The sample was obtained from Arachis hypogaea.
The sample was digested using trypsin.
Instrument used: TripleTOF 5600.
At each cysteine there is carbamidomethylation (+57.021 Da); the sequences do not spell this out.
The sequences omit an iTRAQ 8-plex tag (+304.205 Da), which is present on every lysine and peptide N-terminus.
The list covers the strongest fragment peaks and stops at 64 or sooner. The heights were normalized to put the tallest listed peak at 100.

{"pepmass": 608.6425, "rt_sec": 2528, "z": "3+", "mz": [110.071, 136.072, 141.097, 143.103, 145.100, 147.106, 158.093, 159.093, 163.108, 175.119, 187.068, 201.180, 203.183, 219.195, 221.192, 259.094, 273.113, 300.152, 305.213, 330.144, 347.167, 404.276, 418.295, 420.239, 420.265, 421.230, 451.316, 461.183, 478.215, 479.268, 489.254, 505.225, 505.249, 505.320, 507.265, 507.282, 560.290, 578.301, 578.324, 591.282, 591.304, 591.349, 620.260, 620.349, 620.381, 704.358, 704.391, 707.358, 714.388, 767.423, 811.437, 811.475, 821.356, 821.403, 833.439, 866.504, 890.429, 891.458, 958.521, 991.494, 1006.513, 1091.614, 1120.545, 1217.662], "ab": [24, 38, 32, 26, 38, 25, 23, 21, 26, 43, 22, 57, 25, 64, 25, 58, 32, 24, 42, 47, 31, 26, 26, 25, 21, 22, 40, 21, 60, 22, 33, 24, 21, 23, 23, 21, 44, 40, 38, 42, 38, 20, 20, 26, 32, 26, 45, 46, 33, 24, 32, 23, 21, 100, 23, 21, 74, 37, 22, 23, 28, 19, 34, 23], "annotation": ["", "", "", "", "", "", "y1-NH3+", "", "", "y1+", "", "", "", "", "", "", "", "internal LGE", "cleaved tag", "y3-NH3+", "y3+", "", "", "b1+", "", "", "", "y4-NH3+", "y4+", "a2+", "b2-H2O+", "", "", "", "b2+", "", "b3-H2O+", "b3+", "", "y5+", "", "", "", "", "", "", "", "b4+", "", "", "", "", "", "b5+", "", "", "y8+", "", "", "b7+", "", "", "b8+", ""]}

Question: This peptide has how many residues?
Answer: Peptide length = 14 residues.

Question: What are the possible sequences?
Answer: DSAENLGELLMGDR
Confidence in the match: near certain, 99%

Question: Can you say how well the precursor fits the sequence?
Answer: With a calculated m/z of 608.6419, the error comes to +1.0 ppm.